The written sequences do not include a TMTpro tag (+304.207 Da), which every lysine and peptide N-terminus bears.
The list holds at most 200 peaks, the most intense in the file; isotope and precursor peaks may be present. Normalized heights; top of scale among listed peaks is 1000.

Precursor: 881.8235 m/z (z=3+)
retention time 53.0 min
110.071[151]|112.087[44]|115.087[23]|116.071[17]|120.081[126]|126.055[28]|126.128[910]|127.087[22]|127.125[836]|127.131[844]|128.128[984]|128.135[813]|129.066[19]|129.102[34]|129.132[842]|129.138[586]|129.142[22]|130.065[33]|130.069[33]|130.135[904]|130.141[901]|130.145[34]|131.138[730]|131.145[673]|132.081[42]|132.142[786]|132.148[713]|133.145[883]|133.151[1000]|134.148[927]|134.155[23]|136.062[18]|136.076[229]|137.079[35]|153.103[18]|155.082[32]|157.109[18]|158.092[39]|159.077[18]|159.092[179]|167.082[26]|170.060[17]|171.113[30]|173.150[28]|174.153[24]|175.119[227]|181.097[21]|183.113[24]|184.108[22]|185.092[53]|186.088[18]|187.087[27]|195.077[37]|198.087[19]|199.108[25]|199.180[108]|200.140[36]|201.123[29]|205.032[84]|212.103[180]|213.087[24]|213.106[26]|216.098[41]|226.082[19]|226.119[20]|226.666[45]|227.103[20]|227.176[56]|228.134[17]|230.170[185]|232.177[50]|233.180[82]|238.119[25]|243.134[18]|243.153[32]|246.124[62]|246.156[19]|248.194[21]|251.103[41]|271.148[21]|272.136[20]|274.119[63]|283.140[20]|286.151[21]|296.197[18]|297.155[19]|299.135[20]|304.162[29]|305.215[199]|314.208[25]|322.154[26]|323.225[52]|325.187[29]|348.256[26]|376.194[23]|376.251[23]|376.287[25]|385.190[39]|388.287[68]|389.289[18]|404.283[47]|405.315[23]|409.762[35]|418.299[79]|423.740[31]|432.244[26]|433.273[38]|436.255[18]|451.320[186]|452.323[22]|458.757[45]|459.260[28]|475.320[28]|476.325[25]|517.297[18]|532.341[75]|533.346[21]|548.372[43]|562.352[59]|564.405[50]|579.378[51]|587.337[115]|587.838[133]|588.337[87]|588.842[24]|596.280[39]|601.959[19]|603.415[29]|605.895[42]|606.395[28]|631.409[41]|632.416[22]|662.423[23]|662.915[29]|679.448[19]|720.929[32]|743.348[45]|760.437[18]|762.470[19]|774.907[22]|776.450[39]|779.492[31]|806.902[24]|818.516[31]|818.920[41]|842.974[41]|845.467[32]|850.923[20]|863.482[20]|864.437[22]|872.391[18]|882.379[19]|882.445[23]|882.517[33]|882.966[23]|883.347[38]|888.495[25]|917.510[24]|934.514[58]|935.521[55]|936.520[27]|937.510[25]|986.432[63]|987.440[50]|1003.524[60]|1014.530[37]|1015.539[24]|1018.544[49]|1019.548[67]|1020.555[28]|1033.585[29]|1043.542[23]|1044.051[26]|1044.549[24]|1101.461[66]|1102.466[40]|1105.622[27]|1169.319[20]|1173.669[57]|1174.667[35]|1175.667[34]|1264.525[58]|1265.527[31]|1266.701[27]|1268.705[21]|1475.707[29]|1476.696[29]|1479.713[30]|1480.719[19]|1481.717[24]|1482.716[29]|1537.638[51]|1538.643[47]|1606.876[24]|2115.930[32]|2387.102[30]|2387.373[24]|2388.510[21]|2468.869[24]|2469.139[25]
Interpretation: VASVDSAVAATTPTSMATVQK
ID confidence: highly likely, 90%
Calculated mass: 2642.4446 Da | Error: +1.5 ppm | Share of listed intensity explained: 69% | Cleavages seen: 11 of 20 | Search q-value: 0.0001 | Protein match: Protein CUSTOS (CUSTOS, Q96C57) | Organism: Homo sapiens | Residues the ladder does not order: V4-D5, A9-T12, P13-A17, T18-V19
Annotated peaks: 126.128 is tag reporter | 127.125 is tag reporter | 127.131 is tag reporter | 128.128 is tag reporter | 128.135 is tag reporter | 129.132 is tag reporter | 129.138 is tag reporter | 129.142 is tag reporter | 130.135 is tag reporter | 130.141 is tag reporter | 130.145 is tag reporter | 131.138 is tag reporter | 131.145 is tag reporter | 132.142 is tag reporter | 132.148 is tag reporter | 133.145 is tag reporter | 133.151 is tag reporter | 134.148 is tag reporter | 134.155 is tag reporter | 305.215 is intact tag | 376.287 is a1 | 404.283 is b1 | 451.320 is y1 | 452.323 is y1 iso1 | 475.320 is b2 | 562.352 is b3 | 579.378 is y2 | 762.470 is y4-NH3 | 776.450 is b5 | 779.492 is y4 | 845.467 is b6-H2O | 863.482 is b6 | 934.514 is b7 | 935.521 is b7 iso1 | 936.520 is b7 iso2 | 1033.585 is b8 | 1266.701 is y9

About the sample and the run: Biological source: Homo sapiens. Sample conditions: strain: LNCaP; material: nuclear lysate. The digestion used trypsin. Fragmentation by HCD; spectra measured on Orbitrap Exploris 480.